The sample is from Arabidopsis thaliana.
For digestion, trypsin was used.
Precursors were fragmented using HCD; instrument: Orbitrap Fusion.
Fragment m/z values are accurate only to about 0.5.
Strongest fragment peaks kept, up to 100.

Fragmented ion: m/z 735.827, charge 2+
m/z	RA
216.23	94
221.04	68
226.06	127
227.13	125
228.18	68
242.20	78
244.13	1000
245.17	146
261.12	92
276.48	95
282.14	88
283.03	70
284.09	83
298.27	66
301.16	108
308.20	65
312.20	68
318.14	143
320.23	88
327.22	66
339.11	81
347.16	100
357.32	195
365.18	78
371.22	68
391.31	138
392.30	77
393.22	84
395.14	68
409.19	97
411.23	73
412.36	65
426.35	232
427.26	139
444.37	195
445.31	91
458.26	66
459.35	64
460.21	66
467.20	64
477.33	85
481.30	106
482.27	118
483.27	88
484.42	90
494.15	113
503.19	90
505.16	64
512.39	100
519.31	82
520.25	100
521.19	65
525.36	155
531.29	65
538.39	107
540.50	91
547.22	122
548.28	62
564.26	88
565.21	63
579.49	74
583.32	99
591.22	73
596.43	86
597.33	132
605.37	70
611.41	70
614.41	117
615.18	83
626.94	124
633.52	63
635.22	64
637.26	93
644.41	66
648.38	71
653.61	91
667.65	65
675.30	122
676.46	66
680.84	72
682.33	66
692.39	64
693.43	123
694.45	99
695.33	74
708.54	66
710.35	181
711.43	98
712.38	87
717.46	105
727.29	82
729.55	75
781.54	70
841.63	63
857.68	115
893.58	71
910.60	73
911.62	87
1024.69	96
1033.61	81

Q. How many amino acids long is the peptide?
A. It has 14 residues.

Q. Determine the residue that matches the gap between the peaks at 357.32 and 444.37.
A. The two peaks differ by 87.05; this matches serine (S), residue mass 87.03.

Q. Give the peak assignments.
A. {"y2 +NQ": 261.12, "y3 +G": 318.14, "y4 +Y": 481.30, "y5 +G": 538.39, "y7 +GD": 710.35, "b2 +DQ": 244.13, "b3 +I": 357.32, "b4 +S": 444.37, "b6 +VA": 614.41, "y3-NH3": 301.16, "y5-H2O": 520.25, "y7-H2O": 692.39, "y9-H2O": 910.60, "b2-H2O": 226.06, "b3-H2O": 339.11, "b4-H2O": 426.35, "b5-H2O": 525.36, "b6-H2O": 596.43, "b6-NH3": 597.33, "a2": 216.23, "y7 13C": 711.43}

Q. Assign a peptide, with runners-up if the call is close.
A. DQISVAFGDGYGNQ (99%)

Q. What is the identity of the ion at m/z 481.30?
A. Ion y4 is the peak at m/z 481.30: the last 4 residues (YGNQ), charge 1+.

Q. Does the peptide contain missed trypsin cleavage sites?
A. Count: 0.

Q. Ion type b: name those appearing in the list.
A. b2, b3, b4 and b6.

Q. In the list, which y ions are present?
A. y2, y3, y4, y5 and y7.